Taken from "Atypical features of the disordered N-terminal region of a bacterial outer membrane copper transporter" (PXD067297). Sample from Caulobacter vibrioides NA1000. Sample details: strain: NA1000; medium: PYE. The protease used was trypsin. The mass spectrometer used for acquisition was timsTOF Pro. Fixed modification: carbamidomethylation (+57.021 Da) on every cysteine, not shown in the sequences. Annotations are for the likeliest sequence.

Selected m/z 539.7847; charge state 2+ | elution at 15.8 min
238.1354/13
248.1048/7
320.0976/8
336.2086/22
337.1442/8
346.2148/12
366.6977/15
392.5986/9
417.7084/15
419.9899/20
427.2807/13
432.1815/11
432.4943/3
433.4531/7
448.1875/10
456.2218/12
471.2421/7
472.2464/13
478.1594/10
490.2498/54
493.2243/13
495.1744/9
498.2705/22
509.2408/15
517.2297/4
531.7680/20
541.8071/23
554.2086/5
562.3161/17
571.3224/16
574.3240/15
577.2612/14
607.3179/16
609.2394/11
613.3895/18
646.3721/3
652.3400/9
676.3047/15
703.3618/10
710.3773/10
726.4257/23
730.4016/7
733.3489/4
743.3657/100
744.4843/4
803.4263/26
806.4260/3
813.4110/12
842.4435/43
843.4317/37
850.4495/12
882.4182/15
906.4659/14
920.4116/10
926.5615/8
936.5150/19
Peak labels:
472.2464,y4
571.3224,y5
743.3657,y7
842.4435,y8
490.2498,y9++
336.2086,b3
607.3179,b6
Sequences that fit:
1. VHVGDVPAER, almost certain, 99%
Mods: none
Molecular formula: C46H75N15O15
Mass error: -1.7 ppm
Matched intensity: 30%
Backbone bonds with an ion: 5 of 9
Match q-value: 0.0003
Protein: Acetyltransferase, GNAT family (CCNA_01789, A0A0H3C8U3)
Position in protein: 129-138
Taxon: Caulobacter vibrioides
Order not shown by the fragments: G4-D5, P7-R10